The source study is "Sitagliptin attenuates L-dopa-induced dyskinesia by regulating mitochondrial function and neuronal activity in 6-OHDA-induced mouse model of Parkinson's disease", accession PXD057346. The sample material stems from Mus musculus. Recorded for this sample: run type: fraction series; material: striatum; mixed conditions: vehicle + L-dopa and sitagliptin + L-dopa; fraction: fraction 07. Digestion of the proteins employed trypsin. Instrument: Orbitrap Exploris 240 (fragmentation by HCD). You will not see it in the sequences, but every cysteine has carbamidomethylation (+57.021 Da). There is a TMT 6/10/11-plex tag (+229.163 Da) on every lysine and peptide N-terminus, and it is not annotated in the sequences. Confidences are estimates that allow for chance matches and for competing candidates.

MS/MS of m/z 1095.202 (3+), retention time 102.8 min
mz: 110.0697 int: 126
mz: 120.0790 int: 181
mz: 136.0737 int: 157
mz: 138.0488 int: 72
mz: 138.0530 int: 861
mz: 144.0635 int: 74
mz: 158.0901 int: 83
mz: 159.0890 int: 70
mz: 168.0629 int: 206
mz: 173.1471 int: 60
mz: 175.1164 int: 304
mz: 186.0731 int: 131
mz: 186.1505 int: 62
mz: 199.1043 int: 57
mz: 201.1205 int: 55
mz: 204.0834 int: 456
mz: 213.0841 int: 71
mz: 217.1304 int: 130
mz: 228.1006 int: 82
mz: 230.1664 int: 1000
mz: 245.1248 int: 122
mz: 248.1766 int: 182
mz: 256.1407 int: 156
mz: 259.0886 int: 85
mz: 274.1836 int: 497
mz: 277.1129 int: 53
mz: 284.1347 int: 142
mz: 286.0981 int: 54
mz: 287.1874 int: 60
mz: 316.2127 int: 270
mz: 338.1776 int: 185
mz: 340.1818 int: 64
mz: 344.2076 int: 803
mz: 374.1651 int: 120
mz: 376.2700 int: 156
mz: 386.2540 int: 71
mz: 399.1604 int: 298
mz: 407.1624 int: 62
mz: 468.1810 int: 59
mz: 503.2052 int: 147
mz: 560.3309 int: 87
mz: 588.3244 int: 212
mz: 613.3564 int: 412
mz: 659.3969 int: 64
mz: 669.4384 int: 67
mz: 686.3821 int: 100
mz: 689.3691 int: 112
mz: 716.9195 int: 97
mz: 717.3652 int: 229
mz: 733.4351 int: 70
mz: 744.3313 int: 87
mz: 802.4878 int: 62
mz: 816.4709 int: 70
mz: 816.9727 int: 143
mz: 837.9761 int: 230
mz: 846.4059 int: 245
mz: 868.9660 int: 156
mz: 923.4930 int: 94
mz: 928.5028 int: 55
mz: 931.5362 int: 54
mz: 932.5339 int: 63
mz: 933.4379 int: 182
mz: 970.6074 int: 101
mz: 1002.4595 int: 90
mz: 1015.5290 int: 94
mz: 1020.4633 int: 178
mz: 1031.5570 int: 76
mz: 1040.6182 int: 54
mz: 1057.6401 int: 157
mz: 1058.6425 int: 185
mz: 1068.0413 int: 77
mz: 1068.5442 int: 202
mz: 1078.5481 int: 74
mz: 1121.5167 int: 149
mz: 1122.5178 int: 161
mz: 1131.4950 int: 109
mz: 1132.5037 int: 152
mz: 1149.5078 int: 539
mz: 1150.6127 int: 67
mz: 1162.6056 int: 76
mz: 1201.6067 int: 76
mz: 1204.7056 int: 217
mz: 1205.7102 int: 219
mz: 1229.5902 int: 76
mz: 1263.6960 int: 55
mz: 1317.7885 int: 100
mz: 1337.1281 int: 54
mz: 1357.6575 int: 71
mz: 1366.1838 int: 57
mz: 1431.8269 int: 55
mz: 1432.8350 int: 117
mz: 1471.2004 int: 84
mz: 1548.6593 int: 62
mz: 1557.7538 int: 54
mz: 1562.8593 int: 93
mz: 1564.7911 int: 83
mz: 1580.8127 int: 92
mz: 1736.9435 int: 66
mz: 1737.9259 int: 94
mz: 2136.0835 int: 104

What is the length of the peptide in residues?
It contains 24 residues.

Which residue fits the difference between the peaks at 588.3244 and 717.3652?
The match is glutamate (E): gap 129.0408, residue mass 129.0426.

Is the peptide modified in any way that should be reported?
No, nothing to report.

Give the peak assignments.
120.0790: immonium F; 158.0901: y1-NH3+; 159.0890: immonium W; 175.1164: y1+; 230.1664: cleaved tag; 274.1836: y2+; 316.2127: a1+; 340.1818: int PIE; 344.2076: b1+; 374.1651: int PFE; 399.1604: int PWD; 503.2052: int PFEE; 560.3309: a3+; 588.3244: b3+; 613.3564: y5+; 659.3969: y9++; 689.3691: a4+; 717.3652: b4+; 846.4059: b5+; 868.9660: y13++; 933.4379: b6+; 970.6074: y6+; 1002.4595: b7-H2O+; 1020.4633: b7+; 1040.6182: y7-NH3+; 1057.6401: y7+; 1058.6425: y7+ M+1; 1068.0413: y16++; 1121.5167: a8+; 1122.5178: a8+ M+1; 1131.4950: b8-H2O+; 1132.5037: b8-H2O+ M+1; 1149.5078: b8+; 1204.7056: y8+; 1205.7102: y8+ M+1; 1317.7885: y9+; 1431.8269: y10+; 1562.8593: y11+; 1736.9435: y13+

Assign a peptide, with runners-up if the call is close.
#1 NPFEESSEPWDSSMNLFSKPIEVR, almost certain

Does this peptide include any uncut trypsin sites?
Zero missed sites.

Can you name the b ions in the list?
b1, b3, b4, b5, b6, b7 and b8.